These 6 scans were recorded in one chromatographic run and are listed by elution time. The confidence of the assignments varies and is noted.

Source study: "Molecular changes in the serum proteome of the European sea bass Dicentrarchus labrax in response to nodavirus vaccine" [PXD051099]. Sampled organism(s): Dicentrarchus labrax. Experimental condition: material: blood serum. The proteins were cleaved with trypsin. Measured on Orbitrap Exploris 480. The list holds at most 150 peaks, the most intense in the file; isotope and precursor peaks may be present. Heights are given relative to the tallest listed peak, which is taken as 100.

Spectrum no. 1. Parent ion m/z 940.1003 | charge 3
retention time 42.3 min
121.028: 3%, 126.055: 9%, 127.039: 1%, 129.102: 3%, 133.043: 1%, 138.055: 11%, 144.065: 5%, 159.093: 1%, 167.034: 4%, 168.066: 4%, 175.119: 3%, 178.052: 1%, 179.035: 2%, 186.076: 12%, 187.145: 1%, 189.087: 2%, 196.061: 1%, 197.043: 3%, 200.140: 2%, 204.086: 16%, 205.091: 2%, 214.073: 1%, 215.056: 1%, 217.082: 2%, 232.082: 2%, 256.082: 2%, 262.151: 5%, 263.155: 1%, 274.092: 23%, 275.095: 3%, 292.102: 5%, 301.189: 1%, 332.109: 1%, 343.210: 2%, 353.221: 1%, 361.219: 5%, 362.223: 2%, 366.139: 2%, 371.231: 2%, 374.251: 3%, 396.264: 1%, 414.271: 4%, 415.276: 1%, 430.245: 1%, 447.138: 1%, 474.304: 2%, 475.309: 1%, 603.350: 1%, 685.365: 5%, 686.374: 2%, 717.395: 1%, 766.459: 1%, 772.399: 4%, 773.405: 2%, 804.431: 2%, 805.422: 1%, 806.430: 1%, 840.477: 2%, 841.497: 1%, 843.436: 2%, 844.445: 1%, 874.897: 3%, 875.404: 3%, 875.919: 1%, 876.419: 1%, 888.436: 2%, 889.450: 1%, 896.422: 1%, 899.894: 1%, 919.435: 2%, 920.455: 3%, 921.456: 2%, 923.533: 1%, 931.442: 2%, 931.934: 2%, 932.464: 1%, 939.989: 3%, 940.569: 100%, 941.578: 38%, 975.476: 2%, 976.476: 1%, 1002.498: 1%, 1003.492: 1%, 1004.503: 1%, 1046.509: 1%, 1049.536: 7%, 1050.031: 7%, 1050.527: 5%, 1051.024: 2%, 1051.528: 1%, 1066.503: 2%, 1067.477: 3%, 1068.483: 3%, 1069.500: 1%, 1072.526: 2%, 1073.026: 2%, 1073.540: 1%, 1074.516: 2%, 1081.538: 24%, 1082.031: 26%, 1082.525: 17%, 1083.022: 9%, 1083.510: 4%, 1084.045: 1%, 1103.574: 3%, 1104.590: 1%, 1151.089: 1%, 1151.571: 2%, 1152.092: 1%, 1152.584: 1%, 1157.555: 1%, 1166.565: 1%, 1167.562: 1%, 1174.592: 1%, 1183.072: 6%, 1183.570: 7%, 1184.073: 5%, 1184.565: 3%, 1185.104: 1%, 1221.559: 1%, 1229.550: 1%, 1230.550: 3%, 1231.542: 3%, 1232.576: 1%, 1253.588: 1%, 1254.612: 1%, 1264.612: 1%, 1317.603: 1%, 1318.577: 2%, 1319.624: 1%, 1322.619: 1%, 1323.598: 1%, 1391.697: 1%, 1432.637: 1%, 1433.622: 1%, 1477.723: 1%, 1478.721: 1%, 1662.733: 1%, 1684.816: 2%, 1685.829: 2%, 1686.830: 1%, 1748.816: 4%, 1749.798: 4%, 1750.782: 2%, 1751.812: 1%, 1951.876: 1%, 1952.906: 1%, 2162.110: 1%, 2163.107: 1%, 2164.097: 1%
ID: AKTLPSEITM(ox)C(cam)AASPSASPAR with O-linked sugar of composition HexNAc1Hex1NeuAc1 (+656.228 Da) (unlocalised) (0.90)
Precursor neutral mass: 2817.279 Da
Fragment assignments:
imm. C(cam)	133.043
ox HexNAc fragment	138.055
ox HexNAc fragment	144.065
ox HexNAc-2H2O	168.066
y1	175.119
ox HexNAc-H2O	186.076
int SE-CO	189.087
b2	200.140
ox HexNAc	204.086
ox HexNAc M+1	205.091
int SE	217.082
ox NeuAc-H2O	274.092
ox NeuAc-H2O M+1	275.095
ox NeuAc	292.102
b3	301.189
y3	343.210
ox HexHexNAc	366.139
b4-H2O	396.264
b4	414.271
b4 M+1	415.276
y4	430.245
y7	685.365
y7 M+1	686.374
y8	772.399
y8 M+1	773.405
b8	840.477
y9	843.436
y9 M+1	844.445
y17++	874.897
y17++ M+1	875.404
b9-H2O	923.533
y18++	931.442
y11	1074.516
Y0++	1081.538
Y0++ M+1	1082.031
Y0++ M+2	1082.525
Y0++ M+3	1083.022
Y1++	1183.072
Y1++ M+1	1183.570
Y1++ M+2	1184.073
Y1++ M+3	1184.565
y12	1221.559
b12	1319.624
b14	1477.723
b14 M+1	1478.721
y17	1748.816

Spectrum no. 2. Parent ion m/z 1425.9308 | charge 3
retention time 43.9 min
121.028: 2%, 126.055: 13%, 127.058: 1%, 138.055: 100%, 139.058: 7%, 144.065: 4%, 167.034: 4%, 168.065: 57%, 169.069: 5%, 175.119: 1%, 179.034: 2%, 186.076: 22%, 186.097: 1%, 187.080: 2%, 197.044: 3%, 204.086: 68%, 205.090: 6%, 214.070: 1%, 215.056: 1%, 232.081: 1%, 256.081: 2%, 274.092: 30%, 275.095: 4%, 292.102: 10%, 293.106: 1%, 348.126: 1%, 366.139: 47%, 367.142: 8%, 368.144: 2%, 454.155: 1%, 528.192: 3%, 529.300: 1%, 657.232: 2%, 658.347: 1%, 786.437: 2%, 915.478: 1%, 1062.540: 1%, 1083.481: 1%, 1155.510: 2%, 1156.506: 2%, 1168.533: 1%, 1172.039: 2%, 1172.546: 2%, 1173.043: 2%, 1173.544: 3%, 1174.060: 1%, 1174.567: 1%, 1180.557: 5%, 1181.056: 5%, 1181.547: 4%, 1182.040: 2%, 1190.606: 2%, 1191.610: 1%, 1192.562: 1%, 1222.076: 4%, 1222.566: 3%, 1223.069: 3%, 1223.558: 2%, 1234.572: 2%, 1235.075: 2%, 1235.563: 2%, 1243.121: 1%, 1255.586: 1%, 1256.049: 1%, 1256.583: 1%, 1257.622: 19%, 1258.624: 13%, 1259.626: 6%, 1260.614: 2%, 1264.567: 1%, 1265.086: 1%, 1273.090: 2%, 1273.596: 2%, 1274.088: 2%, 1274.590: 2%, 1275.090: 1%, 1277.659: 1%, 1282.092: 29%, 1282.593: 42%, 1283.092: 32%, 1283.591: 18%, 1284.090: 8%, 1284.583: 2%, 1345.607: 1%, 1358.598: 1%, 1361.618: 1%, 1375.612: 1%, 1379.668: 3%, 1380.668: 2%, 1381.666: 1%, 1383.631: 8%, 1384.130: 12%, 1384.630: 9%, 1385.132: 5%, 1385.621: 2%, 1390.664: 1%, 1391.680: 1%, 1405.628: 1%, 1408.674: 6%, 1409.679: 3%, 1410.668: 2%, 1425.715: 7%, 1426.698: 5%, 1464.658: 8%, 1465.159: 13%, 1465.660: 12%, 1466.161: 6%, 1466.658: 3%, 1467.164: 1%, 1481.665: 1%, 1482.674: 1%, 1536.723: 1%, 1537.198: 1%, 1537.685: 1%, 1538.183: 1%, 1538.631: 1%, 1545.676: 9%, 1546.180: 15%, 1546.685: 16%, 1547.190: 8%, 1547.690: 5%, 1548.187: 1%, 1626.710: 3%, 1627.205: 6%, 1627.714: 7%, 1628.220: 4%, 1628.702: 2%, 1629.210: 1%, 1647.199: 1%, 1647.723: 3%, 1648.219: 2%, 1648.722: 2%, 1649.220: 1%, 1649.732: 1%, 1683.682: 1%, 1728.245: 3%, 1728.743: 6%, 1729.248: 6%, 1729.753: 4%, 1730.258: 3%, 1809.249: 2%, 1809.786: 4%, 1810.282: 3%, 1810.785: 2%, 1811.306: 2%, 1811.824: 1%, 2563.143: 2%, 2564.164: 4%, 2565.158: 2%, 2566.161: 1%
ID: TKAVEEKEFQSMPN(HexNAc4Hex5NeuAc1)C(cam)TSAFR picked at isotope +2 (0.90)
Precursor neutral mass: 4274.771 Da (M+2 peak) | Order taken from the database: T1-K7, S11-M12, P13-F19
Fragment assignments:
ox HexNAc fragment	138.055
ox HexNAc fragment M+1	139.058
ox HexNAc fragment	144.065
ox HexNAc-2H2O	168.065
ox HexNAc-2H2O M+1	169.069
y1	175.119
ox HexNAc-H2O	186.076
ox HexNAc-H2O M+1	187.080
ox HexNAc	204.086
ox HexNAc M+1	205.090
ox NeuAc-H2O	274.092
ox NeuAc-H2O M+1	275.095
ox NeuAc	292.102
ox NeuAc M+1	293.106
ox HexHexNAc	366.139
ox HexHexNAc M+1	367.142
ox HexHexNAc M+2	368.144
ox Hex2HexNAc	528.192
ox HexHexNAcNeuAc	657.232
b7	786.437
b8	915.478
b9	1062.540
Y0++	1180.557
Y0++ M+1	1181.056
b10	1190.606
b10 M+1	1191.610
b11-NH3	1260.614
Y1++	1282.092
Y1++ M+1	1282.593
Y1++ M+2	1283.092
Y1++ M+3	1283.591
Y2++	1383.631
Y2++ M+1	1384.130
Y2++ M+2	1384.630
Y2++ M+3	1385.132
b12-H2O	1390.664
b12	1408.674
b12 M+1	1409.679
Y3++	1464.658
Y3++ M+1	1465.159
Y3++ M+2	1465.660
Y3++ M+3	1466.161
Y4++	1545.676
Y4++ M+1	1546.180
Y4++ M+2	1546.685
Y4++ M+3	1547.190
Y5++	1626.710
Y5++ M+1	1627.205
Y5++ M+2	1627.714
Y5++ M+3	1628.220

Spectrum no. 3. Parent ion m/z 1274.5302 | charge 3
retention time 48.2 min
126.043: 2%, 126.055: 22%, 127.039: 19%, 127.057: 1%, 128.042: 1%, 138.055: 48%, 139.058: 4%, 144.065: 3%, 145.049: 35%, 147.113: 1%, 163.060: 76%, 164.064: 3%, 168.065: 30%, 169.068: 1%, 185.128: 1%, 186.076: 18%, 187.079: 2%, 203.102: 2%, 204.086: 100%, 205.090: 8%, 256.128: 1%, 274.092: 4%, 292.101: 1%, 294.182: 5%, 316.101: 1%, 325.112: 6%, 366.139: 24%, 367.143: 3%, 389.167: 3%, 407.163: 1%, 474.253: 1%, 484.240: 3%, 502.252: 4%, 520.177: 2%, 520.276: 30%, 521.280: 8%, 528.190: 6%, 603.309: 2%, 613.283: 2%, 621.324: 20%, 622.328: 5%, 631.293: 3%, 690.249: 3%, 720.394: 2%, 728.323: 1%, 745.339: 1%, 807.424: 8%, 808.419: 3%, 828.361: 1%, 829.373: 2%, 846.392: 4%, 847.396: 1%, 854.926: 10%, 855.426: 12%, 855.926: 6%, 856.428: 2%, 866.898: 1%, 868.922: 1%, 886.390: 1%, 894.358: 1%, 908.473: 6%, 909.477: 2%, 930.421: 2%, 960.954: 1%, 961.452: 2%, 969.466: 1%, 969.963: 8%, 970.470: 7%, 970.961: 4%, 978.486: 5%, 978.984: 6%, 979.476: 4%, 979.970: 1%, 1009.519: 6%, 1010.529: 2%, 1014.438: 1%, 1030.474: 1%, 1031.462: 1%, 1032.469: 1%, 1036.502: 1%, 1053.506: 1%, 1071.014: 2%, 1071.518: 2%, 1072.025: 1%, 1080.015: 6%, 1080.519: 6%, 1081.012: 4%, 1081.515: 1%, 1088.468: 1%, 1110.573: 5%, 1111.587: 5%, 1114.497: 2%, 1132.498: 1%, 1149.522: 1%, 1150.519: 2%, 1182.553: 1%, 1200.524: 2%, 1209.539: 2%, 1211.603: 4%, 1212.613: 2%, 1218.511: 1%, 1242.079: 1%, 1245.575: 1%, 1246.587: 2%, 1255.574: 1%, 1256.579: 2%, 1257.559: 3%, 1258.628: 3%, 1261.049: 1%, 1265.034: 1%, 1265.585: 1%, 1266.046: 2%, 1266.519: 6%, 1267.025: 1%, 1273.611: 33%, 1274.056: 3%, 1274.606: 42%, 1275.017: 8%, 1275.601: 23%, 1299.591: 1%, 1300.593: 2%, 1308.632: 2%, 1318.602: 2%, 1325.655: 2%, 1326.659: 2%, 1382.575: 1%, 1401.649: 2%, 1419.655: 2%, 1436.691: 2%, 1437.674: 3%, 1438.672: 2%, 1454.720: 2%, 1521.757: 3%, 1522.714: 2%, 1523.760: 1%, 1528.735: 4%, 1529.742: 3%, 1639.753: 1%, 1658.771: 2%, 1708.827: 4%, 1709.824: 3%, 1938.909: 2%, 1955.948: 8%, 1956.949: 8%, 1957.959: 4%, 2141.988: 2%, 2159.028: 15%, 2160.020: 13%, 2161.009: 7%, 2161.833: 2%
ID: TTADLENTTTTSVTPEFK, glycosylated (about 1865 Da of glycan, composition uncertain), taking the precursor as the M+1 isotope peak (0.90)
Precursor neutral mass: 3820.569 Da
Fragment assignments:
ox HexNAc fragment	138.055
ox HexNAc fragment M+1	139.058
ox HexNAc fragment	144.065
y1	147.113
ox HexNAc-2H2O	168.065
ox HexNAc-2H2O M+1	169.068
ox HexNAc-H2O	186.076
ox HexNAc-H2O M+1	187.079
b2	203.102
ox HexNAc	204.086
ox HexNAc M+1	205.090
b3-H2O	256.128
y2	294.182
ox HexHexNAc	366.139
ox HexHexNAc M+1	367.143
b4	389.167
a5	474.253
b5-H2O	484.240
b5	502.252
y4	520.276
y4 M+1	521.280
ox Hex2HexNAc	528.190
y5-H2O	603.309
b6-H2O	613.283
y5	621.324
y5 M+1	622.328
b6	631.293
y6	720.394
y7	807.424
b8	846.392
b8 M+1	847.396
y16-NH3++	868.922
y8	908.473
y8 M+1	909.477
Y0++	978.486
Y0++ M+1	978.984
y9	1009.519
y9 M+1	1010.529
b10-H2O	1030.474
b10-NH3	1031.462
b10-NH3 M+1	1032.469
Y1++	1080.015
Y1++ M+1	1080.519
Y1++ M+2	1081.012
Y1++ M+3	1081.515
y10	1110.573
b11-NH3	1132.498
b11	1149.522
b11 M+1	1150.519
y11	1211.603
y11 M+1	1212.613
y12-NH3	1308.632
b13-NH3	1318.602
y12	1325.655
y12 M+1	1326.659
b14-NH3	1419.655
b14	1436.691
y13-NH3	1437.674
y13-NH3 M+1	1438.672
Y0	1955.948
Y0 M+1	1956.949
Y0 M+2	1957.959
Y1	2159.028
Y1 M+1	2160.020
Y1 M+2	2161.009

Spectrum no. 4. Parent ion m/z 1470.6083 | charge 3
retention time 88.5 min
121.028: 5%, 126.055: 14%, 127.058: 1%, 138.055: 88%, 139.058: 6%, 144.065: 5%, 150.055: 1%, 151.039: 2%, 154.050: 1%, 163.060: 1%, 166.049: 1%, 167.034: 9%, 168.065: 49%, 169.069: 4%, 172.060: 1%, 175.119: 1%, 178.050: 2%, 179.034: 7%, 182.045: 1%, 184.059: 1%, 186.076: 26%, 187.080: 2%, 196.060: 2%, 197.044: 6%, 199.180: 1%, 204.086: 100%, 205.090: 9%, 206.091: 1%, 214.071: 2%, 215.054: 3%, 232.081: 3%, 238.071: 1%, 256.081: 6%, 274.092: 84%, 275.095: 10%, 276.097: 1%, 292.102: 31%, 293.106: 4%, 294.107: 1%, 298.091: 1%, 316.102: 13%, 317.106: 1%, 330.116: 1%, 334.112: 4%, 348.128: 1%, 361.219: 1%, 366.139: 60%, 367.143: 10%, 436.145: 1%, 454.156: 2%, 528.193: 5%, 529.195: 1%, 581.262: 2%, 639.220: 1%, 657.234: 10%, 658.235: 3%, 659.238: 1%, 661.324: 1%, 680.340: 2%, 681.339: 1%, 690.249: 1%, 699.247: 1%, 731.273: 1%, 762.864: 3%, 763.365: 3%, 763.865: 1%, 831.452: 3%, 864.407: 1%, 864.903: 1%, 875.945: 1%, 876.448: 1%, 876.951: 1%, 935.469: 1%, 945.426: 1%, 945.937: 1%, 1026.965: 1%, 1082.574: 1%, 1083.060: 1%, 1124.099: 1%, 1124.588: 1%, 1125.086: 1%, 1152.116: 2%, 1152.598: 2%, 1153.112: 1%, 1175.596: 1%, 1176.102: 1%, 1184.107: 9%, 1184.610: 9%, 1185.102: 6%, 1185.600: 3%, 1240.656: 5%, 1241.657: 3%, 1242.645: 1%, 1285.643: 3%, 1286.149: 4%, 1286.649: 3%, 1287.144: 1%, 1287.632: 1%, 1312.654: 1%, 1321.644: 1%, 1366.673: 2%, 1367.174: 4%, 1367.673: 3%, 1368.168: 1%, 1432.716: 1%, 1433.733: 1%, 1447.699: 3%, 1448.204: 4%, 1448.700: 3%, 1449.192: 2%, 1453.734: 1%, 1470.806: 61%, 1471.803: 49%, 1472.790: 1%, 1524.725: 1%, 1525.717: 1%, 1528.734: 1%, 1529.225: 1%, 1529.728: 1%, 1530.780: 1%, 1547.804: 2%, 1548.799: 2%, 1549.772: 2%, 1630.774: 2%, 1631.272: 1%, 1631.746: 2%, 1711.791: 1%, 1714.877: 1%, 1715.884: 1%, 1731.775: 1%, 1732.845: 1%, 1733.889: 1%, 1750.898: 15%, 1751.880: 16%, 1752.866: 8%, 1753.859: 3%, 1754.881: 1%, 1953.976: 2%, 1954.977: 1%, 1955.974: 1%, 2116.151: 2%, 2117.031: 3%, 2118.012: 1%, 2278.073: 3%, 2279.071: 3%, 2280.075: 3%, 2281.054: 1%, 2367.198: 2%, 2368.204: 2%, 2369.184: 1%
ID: LLPDN(HexNAc5Hex6NeuAc3)TTIVYNER picked at isotope +1 (0.90)
Precursor neutral mass: 4408.803 Da (M+1 peak) | Order taken from the database: P3-I8, Y10-E12
Fragment assignments:
ox HexNAc fragment	138.055
ox HexNAc fragment M+1	139.058
ox HexNAc fragment	144.065
ox HexNAc-2H2O	168.065
ox HexNAc-2H2O M+1	169.069
y1	175.119
ox HexNAc-H2O	186.076
ox HexNAc-H2O M+1	187.080
ox HexNAc	204.086
ox HexNAc M+1	205.090
ox HexNAc M+2	206.091
ox NeuAc-H2O	274.092
ox NeuAc-H2O M+1	275.095
ox NeuAc-H2O M+2	276.097
ox NeuAc	292.102
ox NeuAc M+1	293.106
ox NeuAc M+2	294.107
ox HexHexNAc	366.139
ox HexHexNAc M+1	367.143
ox Hex2HexNAc	528.193
ox Hex2HexNAc M+1	529.195
y4	581.262
ox HexHexNAcNeuAc	657.234
ox HexHexNAcNeuAc M+1	658.235
ox HexHexNAcNeuAc M+2	659.238
y5	680.340
y5 M+1	681.339
Y1++	875.945
y7-H2O	876.448
y11	1321.644
Y0	1547.804
Y0 M+1	1548.799
Y1	1750.898
Y2	1953.976
Y2 M+1	1954.977
Y2 M+2	1955.974
Y4	2278.073
Y4 M+1	2279.071
Y4 M+2	2280.075

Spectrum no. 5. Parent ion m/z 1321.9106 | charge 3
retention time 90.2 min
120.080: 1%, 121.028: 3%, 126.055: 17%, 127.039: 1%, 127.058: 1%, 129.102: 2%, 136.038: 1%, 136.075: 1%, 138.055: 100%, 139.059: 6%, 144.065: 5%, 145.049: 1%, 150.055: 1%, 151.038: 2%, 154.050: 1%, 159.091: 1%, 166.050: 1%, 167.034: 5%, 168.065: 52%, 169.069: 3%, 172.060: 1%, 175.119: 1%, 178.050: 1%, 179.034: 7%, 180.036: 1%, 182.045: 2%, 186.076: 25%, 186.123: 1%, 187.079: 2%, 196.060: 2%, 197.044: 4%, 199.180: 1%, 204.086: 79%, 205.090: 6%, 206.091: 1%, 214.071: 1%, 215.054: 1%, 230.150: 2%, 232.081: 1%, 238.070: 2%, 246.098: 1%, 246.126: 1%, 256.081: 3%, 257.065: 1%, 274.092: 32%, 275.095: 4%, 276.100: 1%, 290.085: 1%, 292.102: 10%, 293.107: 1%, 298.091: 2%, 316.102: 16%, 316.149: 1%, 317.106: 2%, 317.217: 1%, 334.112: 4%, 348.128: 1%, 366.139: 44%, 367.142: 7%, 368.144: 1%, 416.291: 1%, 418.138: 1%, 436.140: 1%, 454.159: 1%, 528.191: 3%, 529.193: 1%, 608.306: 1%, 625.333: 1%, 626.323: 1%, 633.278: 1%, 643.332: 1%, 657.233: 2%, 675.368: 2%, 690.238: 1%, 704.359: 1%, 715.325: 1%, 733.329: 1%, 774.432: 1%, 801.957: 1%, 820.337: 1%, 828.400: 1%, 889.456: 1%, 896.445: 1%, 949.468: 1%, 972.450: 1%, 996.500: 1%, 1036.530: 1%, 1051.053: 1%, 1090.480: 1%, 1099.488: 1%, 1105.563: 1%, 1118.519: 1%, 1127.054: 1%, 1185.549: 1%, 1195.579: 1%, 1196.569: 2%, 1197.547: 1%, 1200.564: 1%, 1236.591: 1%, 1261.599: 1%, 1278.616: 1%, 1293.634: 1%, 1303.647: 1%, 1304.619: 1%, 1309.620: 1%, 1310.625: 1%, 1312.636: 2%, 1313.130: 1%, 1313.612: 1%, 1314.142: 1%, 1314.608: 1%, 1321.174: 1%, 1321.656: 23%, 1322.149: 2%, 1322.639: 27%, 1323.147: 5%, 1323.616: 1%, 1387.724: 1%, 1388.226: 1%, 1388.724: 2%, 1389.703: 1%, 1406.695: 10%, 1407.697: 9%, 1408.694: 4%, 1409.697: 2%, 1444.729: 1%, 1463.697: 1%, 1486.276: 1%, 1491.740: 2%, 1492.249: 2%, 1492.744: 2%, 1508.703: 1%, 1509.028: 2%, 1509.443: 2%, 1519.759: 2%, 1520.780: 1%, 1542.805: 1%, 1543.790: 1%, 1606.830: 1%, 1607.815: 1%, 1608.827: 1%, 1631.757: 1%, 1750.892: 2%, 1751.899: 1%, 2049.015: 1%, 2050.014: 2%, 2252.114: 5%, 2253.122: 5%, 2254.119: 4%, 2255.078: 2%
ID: TVN(HexNAc4Hex5NeuAc1)QSLPLC(cam)FDVSGDVGLK picked at isotope +1 (0.90)
Precursor neutral mass: 3962.710 Da (M+1 peak) | Order taken from the database: T1-Q4, P7-L8, F10-V12, S13-K19
Fragment assignments:
y1-H2O	129.102
ox HexNAc fragment	138.055
ox HexNAc fragment M+1	139.059
ox HexNAc fragment	144.065
ox HexNAc-2H2O	168.065
ox HexNAc-2H2O M+1	169.069
ox HexNAc-H2O	186.076
ox HexNAc-H2O M+1	187.079
ox HexNAc	204.086
ox HexNAc M+1	205.090
ox HexNAc M+2	206.091
ox NeuAc-H2O	274.092
ox NeuAc-H2O M+1	275.095
ox NeuAc-H2O M+2	276.100
ox NeuAc	292.102
ox NeuAc M+1	293.107
ox HexHexNAc	366.139
ox HexHexNAc M+1	367.142
ox HexHexNAc M+2	368.144
ox Hex2HexNAc	528.191
ox Hex2HexNAc M+1	529.193
b6-H2O	625.333
b6-NH3	626.323
b6	643.332
ox HexHexNAcNeuAc	657.233
y7	675.368
y10	1036.530
y11	1196.569
y13	1406.695
y13 M+1	1407.697
y13 M+2	1408.694
y13 M+3	1409.697
y14	1519.759
y15	1606.830
Y0	2049.015
Y0 M+1	2050.014
Y1	2252.114
Y1 M+1	2253.122
Y1 M+2	2254.119

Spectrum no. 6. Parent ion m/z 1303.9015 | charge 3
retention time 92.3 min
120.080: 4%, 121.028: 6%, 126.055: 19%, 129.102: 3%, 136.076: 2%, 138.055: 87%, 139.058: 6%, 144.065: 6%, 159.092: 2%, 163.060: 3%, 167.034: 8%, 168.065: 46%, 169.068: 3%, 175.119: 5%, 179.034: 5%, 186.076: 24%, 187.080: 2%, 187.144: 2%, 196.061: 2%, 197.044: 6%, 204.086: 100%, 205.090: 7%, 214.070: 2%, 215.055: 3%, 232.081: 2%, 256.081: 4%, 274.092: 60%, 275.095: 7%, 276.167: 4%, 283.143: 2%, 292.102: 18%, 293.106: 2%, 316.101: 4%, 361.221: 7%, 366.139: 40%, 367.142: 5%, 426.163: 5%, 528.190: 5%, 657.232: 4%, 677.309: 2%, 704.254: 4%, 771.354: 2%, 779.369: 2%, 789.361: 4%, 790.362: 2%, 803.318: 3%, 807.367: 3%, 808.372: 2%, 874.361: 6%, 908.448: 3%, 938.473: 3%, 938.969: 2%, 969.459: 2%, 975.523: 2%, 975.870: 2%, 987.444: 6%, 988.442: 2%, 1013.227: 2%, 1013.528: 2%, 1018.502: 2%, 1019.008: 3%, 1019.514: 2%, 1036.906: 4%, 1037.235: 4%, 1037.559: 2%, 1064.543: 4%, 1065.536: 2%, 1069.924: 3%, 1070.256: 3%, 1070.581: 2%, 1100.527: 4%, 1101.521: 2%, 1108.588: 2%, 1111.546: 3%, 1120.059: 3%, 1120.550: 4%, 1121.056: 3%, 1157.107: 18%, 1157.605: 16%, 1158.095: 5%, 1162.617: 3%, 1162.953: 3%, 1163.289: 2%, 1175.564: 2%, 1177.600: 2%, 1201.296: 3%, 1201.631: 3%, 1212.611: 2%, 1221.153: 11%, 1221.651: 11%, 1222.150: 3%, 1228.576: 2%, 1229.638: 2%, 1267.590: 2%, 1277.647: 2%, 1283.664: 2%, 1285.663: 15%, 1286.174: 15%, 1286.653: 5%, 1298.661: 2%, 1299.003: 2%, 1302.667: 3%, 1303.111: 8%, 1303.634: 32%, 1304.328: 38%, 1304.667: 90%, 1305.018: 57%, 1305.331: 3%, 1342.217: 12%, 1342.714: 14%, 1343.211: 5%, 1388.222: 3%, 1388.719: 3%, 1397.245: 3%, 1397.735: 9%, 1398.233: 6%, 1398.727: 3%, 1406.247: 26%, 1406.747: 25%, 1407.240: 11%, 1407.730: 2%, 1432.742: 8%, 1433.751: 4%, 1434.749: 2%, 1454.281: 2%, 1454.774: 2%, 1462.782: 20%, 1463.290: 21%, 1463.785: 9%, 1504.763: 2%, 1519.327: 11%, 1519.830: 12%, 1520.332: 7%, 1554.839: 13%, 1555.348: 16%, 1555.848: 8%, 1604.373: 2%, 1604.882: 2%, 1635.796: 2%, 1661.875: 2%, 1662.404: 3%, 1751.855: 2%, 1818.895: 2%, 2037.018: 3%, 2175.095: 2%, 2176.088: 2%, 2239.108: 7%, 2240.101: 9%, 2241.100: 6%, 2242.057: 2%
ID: unassigned
Precursor neutral mass: 3908.683 Da